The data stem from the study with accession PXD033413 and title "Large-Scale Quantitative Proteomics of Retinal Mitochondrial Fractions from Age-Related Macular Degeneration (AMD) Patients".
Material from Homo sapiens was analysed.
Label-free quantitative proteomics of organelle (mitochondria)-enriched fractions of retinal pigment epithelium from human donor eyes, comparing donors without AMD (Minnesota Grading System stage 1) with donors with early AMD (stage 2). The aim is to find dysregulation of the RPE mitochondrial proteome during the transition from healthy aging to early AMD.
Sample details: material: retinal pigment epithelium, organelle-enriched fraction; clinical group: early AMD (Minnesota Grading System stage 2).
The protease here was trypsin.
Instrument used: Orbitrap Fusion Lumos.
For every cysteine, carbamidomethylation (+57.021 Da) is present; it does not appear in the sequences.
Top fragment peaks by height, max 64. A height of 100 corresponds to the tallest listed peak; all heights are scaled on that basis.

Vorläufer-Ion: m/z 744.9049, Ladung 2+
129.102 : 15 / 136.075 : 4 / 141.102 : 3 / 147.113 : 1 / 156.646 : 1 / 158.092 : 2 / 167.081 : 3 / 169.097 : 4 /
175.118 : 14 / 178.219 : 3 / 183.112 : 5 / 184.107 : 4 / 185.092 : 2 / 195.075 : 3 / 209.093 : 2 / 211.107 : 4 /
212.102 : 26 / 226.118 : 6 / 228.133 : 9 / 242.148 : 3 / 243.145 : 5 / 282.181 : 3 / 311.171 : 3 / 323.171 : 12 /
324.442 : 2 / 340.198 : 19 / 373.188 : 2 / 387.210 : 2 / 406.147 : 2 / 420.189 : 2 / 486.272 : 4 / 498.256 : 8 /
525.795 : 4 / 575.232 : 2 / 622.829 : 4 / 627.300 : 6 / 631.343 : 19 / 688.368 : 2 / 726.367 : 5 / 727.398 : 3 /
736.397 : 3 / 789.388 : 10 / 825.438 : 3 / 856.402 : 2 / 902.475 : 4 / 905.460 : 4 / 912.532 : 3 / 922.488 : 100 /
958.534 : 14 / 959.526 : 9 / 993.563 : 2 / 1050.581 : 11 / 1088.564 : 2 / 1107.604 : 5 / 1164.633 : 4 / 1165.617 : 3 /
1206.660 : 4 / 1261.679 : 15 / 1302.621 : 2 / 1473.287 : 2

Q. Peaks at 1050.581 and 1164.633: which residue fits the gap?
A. A difference of 114.052 is observed; it matches asparagine (N), residue mass 114.043.

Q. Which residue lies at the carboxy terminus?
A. Arginine, R.

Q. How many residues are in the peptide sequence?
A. Residues: 12.

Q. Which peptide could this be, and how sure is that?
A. LNPNKPVVEWHR
Assignment confidence: 0.99

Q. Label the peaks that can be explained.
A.
y(1)-NH3: 158.09
y(1): 175.12
internal NP-CO: 184.11
b(2)-NH3: 211.11
internal NP: 212.10
b(2): 228.13
internal NK: 243.15
internal PNK: 340.20
y(3): 498.26
y(8)²⁺: 525.80
y(10)-NH3²⁺: 622.83
y(4): 627.30
y(10)²⁺: 631.34
y(11)²⁺: 688.37
y(5): 726.37
p-NH3²⁺: 736.40
y(6): 825.44
y(7)-NH3: 905.46
y(7): 922.49
y(8): 1050.58
y(9): 1164.63
y(10): 1261.68

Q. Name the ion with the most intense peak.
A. The signal at m/z 922.488 is annotated y(7): the last 7 residues (PVVEWHR), charge 1+.

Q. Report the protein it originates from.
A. ADP-dependent glucokinase (ADPGK, Q9BRR6), residues 446 to 457.

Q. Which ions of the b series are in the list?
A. b2.

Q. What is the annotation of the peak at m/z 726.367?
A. Peak at m/z 726.367, assigned y(5): the last 5 residues (VEWHR), charge 1+.